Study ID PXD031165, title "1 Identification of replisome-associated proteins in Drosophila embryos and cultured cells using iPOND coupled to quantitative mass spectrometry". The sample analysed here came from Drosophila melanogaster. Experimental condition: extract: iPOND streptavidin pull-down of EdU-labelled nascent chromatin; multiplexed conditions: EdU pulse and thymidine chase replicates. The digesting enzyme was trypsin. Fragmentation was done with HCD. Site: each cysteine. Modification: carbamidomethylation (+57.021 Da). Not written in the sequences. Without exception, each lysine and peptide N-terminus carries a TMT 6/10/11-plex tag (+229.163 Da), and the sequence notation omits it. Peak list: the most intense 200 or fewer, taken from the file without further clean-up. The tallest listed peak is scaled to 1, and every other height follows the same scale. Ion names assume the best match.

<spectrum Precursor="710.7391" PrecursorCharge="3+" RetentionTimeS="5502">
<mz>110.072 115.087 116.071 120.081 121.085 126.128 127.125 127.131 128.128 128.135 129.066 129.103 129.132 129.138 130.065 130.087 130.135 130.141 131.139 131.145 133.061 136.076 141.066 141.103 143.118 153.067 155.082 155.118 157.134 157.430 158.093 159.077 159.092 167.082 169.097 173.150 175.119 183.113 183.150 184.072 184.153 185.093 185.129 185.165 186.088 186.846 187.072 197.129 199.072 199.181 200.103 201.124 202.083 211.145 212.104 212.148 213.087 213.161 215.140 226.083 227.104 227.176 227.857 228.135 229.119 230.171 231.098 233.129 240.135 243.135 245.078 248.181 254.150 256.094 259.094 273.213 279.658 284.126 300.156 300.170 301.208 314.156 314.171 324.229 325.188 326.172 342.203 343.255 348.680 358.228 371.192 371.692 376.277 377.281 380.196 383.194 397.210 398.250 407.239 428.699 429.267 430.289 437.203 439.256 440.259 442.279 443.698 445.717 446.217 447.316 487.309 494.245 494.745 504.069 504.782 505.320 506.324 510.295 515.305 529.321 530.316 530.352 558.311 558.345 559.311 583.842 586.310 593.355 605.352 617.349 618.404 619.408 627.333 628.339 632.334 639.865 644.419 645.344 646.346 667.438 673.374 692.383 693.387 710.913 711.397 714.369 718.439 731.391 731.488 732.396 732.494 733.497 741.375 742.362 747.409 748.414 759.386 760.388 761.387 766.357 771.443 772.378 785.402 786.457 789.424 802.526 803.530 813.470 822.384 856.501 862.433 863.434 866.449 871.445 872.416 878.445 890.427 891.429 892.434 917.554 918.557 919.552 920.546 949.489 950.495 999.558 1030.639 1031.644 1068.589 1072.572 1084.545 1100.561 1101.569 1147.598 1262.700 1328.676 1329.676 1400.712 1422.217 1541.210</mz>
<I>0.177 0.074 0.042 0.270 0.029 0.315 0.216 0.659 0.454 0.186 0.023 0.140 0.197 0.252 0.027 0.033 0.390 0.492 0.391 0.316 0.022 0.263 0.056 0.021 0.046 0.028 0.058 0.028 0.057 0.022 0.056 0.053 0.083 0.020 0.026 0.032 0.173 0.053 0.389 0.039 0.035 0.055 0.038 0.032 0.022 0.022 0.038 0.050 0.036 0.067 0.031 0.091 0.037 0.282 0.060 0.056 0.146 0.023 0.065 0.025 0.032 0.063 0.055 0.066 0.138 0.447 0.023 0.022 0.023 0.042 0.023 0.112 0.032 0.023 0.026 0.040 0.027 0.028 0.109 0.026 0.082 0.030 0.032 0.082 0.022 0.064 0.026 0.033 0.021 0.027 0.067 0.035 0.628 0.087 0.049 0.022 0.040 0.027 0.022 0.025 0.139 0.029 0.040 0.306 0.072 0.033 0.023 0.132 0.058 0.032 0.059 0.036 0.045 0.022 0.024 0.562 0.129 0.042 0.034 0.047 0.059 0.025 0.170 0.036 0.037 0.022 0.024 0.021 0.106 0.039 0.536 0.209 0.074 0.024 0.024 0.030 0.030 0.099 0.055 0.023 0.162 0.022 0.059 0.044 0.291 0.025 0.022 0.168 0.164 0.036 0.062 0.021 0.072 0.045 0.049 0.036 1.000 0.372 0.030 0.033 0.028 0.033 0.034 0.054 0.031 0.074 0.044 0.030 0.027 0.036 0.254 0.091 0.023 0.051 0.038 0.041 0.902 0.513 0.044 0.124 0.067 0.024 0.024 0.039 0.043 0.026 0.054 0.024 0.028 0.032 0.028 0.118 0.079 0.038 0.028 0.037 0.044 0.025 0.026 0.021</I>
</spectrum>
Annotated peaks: 376.277 y1 +K; 505.320 y2 +E; 618.404 y3 +L; 731.488 y4 +I; 802.526 y5 +A; 917.554 y6 +D; 1030.639 y7 +L; 301.208 b1 +A; 429.267 b2 +Q; 558.311 b3 +E; 645.344 b4 +S; 759.386 b5 +N; 890.427 b6 +M; 1100.561 b8 +PL; 1328.676 b10 +LD; 487.309 y2-18; 627.333 b4-18; 741.375 b5-18; 742.362 b5-17; 872.416 b6-18; 273.213 a1; 530.316 a3; 617.349 a4; 731.391 a5; 862.433 a6; 1072.572 a8; 157.134 int. AI-28; 159.077 int. DA-28; 183.150 int. PL-28; 184.072 int. SN-18; 185.129 int. AI; 187.072 int. DA; 199.181 int. LL-28; 201.124 int. LD-28; 202.083 int. SN; 211.145 int. PL; 215.140 int. LE-28; 227.176 int. LL; 229.119 int. LD; 243.135 int. LE; 300.156 int. LDA; 324.229 int. PLL; 342.203 int. LLD; 439.256 int. PLLD; 510.295 int. PLLDA; 230.171 whole tag; 126.128 reporter ion; 127.125 reporter ion; 127.131 reporter ion; 128.128 reporter ion; 128.135 reporter ion; 129.132 reporter ion; 129.138 reporter ion; 130.135 reporter ion; 130.141 reporter ion; 131.139 reporter ion; 131.145 reporter ion; 184.153 int. PL-28 M+1; 212.148 int. PL M+1; 377.281 y1 M+1; 440.259 int. PLLD M+1; 506.324 y2 M+1; 559.311 b3 M+1; 619.408 y3 M+1; 628.339 b4-18 M+1; 646.346 b4 M+1; 732.396 a5 M+1; 732.494 y4 M+1; 733.497 y4 M+2; 760.388 b5 M+1; 761.387 b5 M+2; 803.530 y5 M+1; 863.434 a6 M+1; 891.429 b6 M+1; 892.434 b6 M+2; 918.557 y6 M+1; 1031.644 y7 M+1; 1101.569 b8 M+1; 1329.676 b10 M+1
Ranking:
#1 AQESNMPLLDAILEK	probable, 90%
Modified residues: only the fixed ones
Error: +6.9 ppm
Bond coverage: 13 of 14
Residues whose order the peaks leave open: P7-L8